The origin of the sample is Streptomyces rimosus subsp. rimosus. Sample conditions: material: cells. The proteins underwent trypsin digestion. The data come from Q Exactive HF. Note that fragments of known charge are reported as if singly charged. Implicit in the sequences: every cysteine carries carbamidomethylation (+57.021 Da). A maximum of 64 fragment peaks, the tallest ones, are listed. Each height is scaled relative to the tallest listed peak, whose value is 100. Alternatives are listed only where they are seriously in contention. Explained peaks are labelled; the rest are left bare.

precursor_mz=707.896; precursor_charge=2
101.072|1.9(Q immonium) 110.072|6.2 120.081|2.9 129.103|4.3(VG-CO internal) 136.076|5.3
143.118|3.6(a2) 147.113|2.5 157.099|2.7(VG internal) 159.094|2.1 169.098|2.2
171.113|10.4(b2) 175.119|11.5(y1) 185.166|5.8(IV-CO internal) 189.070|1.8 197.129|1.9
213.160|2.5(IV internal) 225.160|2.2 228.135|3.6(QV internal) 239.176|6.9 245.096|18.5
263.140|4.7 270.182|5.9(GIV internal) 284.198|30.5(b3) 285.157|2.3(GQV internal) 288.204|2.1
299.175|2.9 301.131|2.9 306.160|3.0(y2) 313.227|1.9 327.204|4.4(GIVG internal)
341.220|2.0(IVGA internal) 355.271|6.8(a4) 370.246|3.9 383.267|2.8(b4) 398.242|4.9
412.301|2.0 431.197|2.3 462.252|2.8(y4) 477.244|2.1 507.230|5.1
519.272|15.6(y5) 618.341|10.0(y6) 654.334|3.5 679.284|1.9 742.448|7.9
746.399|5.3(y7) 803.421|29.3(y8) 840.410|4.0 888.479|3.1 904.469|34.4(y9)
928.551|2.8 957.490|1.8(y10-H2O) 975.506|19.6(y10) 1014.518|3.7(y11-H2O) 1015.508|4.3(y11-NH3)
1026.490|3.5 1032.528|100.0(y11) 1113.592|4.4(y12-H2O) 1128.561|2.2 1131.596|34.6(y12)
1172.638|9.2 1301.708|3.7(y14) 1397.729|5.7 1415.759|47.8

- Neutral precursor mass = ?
  1413.777 Da [(m/z − 1.00728) × 2].

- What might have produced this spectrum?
  IGIVGATGQVGGVMR, probability 99%

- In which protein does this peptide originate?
  Aspartate-semialdehyde dehydrogenase (asd2, A0ABY3Z7M0), residues 3 to 17.